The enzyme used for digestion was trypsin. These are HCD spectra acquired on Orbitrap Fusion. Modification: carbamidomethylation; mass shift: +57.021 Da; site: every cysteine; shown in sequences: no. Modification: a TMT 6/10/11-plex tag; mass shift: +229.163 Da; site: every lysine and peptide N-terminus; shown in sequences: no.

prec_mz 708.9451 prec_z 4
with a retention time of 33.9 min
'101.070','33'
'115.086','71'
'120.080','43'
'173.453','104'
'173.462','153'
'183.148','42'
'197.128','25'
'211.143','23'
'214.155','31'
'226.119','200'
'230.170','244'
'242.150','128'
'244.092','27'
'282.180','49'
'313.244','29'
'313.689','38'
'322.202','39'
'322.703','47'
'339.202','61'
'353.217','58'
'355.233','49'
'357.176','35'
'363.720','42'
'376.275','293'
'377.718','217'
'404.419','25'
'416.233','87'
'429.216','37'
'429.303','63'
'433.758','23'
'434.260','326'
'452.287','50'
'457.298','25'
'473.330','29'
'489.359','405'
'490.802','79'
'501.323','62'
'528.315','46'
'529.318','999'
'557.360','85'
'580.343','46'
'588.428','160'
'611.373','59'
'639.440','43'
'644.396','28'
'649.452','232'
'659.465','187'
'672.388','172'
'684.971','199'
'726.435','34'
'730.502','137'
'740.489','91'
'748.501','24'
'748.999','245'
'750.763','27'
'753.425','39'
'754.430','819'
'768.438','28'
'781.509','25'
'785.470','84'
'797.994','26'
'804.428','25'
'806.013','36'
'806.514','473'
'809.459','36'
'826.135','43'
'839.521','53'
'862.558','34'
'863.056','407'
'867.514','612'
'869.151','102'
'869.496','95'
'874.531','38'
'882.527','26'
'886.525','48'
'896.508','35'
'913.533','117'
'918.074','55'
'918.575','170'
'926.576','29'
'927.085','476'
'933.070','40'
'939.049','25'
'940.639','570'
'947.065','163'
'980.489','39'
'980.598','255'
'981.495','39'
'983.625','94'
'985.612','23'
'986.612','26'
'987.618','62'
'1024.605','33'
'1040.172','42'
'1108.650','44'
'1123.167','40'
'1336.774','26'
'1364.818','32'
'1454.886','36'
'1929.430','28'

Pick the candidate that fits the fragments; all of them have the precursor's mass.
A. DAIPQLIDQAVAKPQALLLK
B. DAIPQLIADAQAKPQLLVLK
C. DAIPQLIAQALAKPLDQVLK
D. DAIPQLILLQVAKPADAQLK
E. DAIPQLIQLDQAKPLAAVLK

Which one? E, DAIPQLIQLDQAKPLAAVLK.

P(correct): 99%
Marked peaks: 101.070 = imm Q, 183.148 = internal IP-CO, 211.143 = internal IP, 214.155 = internal QL-CO, 226.119 = internal PQ, 230.170 = whole tag, 242.150 = internal QL, 244.092 = internal DQ, 282.180 = internal AIP, 339.202 = internal IPQ, 353.217 = internal PLAA, 355.233 = internal QLI, 357.176 = internal QLD, 376.275 = y1+, 416.233 = b2+, 429.303 = internal AK, 452.287 = internal IPQL, 489.359 = y2+, 501.323 = a3+, 529.318 = b3+, 557.360 = internal QAK, 580.343 = internal PQLIQ, 588.428 = y3+, 639.440 = internal AKPL, 649.452 = y8++, 659.465 = y4+, 672.388 = internal DQAK, 684.971 = y9++, 726.435 = a5+, 730.502 = y5+, 740.489 = y10-NH3++, 748.999 = y10++, 754.430 = b5+, 797.994 = y11-NH3++, 806.514 = y11++, 839.521 = a6+, 863.056 = y12++, 867.514 = b6+, 918.074 = y13-H2O++, 918.575 = y13-NH3++, 927.085 = y13++, 940.639 = y7+, 947.065 = b13++, 980.598 = b7+, 983.625 = y14++, 1040.172 = y15++, 1108.650 = b8+, 1123.167 = b17++, 1336.774 = b10+